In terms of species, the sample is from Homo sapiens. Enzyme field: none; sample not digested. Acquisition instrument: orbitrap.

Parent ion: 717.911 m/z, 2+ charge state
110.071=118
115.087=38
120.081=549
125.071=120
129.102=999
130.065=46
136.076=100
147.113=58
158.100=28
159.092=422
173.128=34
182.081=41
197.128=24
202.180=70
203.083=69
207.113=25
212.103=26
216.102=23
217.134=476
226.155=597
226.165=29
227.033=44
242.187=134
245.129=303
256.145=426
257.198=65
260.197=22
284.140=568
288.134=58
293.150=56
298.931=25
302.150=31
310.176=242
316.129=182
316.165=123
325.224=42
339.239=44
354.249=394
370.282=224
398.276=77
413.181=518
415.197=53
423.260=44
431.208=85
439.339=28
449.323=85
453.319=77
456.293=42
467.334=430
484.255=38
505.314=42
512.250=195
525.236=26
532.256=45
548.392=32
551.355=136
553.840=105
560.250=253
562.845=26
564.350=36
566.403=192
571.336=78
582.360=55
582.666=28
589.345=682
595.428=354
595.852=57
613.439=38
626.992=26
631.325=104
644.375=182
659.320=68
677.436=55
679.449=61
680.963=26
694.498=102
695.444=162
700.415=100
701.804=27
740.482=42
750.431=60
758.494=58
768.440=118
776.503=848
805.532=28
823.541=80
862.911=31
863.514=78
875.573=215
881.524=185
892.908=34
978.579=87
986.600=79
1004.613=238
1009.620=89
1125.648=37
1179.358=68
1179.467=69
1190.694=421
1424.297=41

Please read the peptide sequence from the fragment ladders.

Precursor m/z 717.911 at 2+ works out to 1433.807 Da neutral mass.

In the y series, reading runs from the C-terminus and begins at water plus a proton (19.018):
y1 182.081: +163.063 = Y
y2 310.176: +128.095 = K
y3 423.260: +113.084 = L/I
y4 551.355: +128.095 = K
y5 679.449: +128.094 = K
y6 776.503: +97.054 = P
y7 875.573: +99.070 = V
y8 1004.613: +129.040 = E
y9 1190.694: +186.081 = W
Whole peptide (MH+) minus the last y ion: 244.12 = a gap (could be F + P, or L/I + M, in either order)

Starting from a proton (1.007), the b series reads from the N-terminus:
b2 245.129: +244.122 = a gap (could be F + P, or L/I + M, in either order)
b3 431.208: +186.079 = W
b4 560.250: +129.042 = E
b5 659.320: +99.070 = V
b? 1125.648: +466.328 = a gap, not read here
Subtract the last b ion from the whole peptide (MH+, less water): 291.16 = a gap (could be K + Y, in either order)

The steps fix [244.122 Da]WEVPKKLKY, where a mass stands for residues that they leave open. Read L as L or I.

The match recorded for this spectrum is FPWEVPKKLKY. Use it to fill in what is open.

FP accounts for the 244.122 gap (calc. 244.121).
Total: 1433.807 Da calculated, 1433.807 Da from the precursor.

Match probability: 0.99
Fragment matches: 120.08 imm(F), 136.08 imm(Y), 159.09 imm(W), 182.08 y1, 217.13 a2, 245.13 b2, 293.15 y2-NH3, 310.18 y2, 325.22 int VPK, 354.25 int PKK, 370.28 int KKL, 413.18 int PWE, 415.20 int WEV, 423.26 y3, 431.21 b3, 453.32 int VPKK, 467.33 int PKKL, 512.25 int PWEV, 532.26 a4, 551.36 y4, 560.25 b4, 595.43 int PKKLK, 595.85 y9++, 631.33 a5, 644.38 y10++, 659.32 b5, 679.45 y5, 776.50 y6, 875.57 y7, 986.60 y8-H2O, 1004.61 y8, 1125.65 b9, 1190.69 y9